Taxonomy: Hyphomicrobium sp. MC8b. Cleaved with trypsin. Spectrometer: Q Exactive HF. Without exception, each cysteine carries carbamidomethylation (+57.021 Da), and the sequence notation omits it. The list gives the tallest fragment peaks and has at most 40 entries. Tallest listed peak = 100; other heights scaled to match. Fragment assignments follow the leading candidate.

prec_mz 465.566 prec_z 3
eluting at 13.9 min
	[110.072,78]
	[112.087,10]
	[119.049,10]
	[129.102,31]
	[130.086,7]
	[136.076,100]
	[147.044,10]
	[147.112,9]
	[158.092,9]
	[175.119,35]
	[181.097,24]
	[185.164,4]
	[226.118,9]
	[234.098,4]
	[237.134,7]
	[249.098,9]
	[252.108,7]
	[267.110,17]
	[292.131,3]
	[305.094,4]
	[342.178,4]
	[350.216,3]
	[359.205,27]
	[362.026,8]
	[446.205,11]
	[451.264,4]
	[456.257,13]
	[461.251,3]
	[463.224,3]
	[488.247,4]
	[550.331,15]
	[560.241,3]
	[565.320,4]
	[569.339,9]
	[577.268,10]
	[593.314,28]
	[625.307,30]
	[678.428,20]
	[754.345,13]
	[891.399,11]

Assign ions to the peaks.
H immonium = 110.072; R-NH3 immonium = 112.087; Y immonium = 136.076; y(1)-NH3 = 158.092; y(1) = 175.119; int. VH = 237.134; int. HE-H2O = 249.098; int. HE = 267.110; b(2) = 292.131; y(3)-NH3 = 342.178; int. IVH = 350.216; y(3) = 359.205; y(7)++ = 446.205; y(4) = 488.247; y(5) = 625.307; y(6) = 754.345; y(7) = 891.399

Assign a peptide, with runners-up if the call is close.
{"YQIVHEHEPSR": "firm"}

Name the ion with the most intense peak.
m/z 136.076 is assigned as Y immonium, that is, the immonium ion of tyrosine.

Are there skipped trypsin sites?
No site was missed.

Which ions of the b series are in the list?
b2.

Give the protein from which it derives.
Tautomerase enzyme (SAMN04488557_1896, A0A1I7NF42, Hyphomicrobium facile), residues 40 to 50.